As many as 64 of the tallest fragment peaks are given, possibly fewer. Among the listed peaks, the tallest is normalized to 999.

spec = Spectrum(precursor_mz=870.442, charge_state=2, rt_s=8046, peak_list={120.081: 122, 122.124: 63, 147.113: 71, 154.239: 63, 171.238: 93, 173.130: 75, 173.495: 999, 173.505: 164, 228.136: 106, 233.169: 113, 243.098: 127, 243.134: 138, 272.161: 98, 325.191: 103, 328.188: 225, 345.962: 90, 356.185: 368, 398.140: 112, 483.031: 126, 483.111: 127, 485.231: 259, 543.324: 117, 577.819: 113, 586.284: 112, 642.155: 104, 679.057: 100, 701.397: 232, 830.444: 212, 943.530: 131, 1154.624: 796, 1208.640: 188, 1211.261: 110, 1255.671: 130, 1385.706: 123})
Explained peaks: 1154.62 (y11), 356.19 (b3), 485.23 (b4), 701.40 (y7), 328.19 (a3), 830.44 (y8), 243.13 (IE internal), 943.53 (y9), 1255.67 (y12), 243.10 (b2), 543.32 (y5), 577.82 (y11++), 586.28 (b5), 228.14 (NL internal), 325.19 (PNL internal), 272.16 (GTL internal)
Candidates:
1. [Formyl]-VDIETPNLEGTLTGPR: probable
Modified residues: formylation on the N-terminus
Chemical formula: C74H122N20O28
Calculated monoisotopic mass: 1738.8737 Da
Explained intensity: 53%
Cleavages seen: 8 of 15
Source protein: Neuroblast differentiation-associated protein AHNAK (AHNAK, Q09666)
Protein positions: 541-556
Protein's organism: Homo sapiens
Precursor neutral mass: 1738.869 Da
Order taken from the database: V1-D2, P6-N7, G10-T11, L12-R16

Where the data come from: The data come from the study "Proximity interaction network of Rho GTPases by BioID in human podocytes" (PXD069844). The specimen is from Homo sapiens. Experimental condition: material: immortalized podocytes, streptavidin pulldown; treatment: BioID bait Cdc42; genotype: wild type. Protein cleavage by trypsin. Note that the instrument was Orbitrap Fusion.